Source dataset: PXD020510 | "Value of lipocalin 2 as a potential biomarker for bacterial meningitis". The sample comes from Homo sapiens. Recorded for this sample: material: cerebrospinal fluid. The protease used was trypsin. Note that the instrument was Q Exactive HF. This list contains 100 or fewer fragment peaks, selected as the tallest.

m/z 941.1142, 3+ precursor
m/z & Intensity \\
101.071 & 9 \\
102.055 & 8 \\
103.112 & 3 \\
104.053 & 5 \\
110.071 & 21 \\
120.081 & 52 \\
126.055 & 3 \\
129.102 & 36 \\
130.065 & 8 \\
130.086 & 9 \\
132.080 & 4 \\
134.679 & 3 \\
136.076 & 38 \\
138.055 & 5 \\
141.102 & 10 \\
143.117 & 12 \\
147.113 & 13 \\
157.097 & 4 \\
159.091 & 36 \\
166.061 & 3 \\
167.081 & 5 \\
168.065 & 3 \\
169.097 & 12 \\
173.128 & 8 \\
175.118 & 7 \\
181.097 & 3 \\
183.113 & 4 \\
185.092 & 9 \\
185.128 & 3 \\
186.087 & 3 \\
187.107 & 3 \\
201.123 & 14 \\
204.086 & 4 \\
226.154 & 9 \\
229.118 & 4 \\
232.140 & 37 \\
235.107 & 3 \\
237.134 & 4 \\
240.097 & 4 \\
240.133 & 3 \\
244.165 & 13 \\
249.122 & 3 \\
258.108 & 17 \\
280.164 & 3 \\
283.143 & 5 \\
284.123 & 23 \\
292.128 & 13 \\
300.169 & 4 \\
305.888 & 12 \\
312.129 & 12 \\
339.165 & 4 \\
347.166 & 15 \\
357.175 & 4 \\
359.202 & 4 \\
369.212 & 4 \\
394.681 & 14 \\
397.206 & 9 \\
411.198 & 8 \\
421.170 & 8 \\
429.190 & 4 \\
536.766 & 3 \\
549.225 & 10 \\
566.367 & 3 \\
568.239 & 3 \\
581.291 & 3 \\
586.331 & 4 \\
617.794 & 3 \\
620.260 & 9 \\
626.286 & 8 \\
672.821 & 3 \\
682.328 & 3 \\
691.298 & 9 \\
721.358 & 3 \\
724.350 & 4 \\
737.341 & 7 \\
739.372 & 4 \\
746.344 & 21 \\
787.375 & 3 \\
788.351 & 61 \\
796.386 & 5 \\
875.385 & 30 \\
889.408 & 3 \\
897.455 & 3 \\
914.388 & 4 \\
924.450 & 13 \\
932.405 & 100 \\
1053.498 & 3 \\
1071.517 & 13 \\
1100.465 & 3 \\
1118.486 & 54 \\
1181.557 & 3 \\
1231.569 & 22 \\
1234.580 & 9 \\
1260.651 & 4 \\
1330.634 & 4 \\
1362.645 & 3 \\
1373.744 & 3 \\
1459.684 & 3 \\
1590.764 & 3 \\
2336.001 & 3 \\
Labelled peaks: 175.118 (y1 +R), 232.140 (y2 +G), 347.166 (y3 +D), 549.225 (y5 +SD), 620.260 (y6 +A), 691.298 (y7 +A), 788.351 (y8 +P), 394.681 (y8^2), 875.385 (y9 +S), 932.405 (y10 +G), 1118.486 (y11 +W), 1231.569 (y12 +L), 1330.634 (y13 +V), 1459.684 (y14 +E), 312.129 (b3 +SSH), 411.198 (b4 +V), 626.286 (b7 +GGT), 739.372 (b8 +L), 796.386 (b9 +G), 924.450 (b10 +Q), 1071.517 (b11 +F), 1234.580 (b12 +Y), 617.794 (b12^2), 1362.645 (b13 +Q), 746.344 (b14^2 +E), 1590.764 (b15 +V), 429.190 (y9-18^2), 914.388 (y10-18), 1100.465 (y11-18), 721.358 (b8-18), 1053.498 (b11-18), 672.821 (b13-18^2), 737.341 (b14-18^2), 129.102 (int VG-28), 141.102 (int PA-28), 157.097 (int VG), 167.081 (int SP-18), 169.097 (int PA), 185.092 (int SP), 186.087 (int GQ), 201.123 (int EV-28), 229.118 (int EV), 237.134 (int HV), 240.097 (int QE-18), 240.133 (int PAA), 258.108 (int QE), 292.128 (int YQ), 300.169 (int LW), 339.165 (int QEV-18), 357.175 (int QEV), 421.170 (int YQE), 568.239 (int FYQE), 101.071 (imm. Q), 102.055 (imm. E), 110.071 (imm. H), 120.081 (imm. F), 136.076 (imm. Y), 159.091 (imm. W)
Peptide call: SSHVGGTLGQFYQEVLWGSPAASDDGR, probability 0.99
Mods: none | Monoisotopic mass: 2820.3103 Da | Explained intensity: 79% | Cleavages seen: 21 of 26 | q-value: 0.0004 | Protein match: Inter-alpha-trypsin inhibitor heavy chain H4 (ITIH4, Q14624) | Protein's organism: Homo sapiens | Observed mass: 2820.321 Da | Peptide ends: one end was not made by the enzyme | Residues whose order the peaks leave open: S1-H3, G5-T7, S23-D24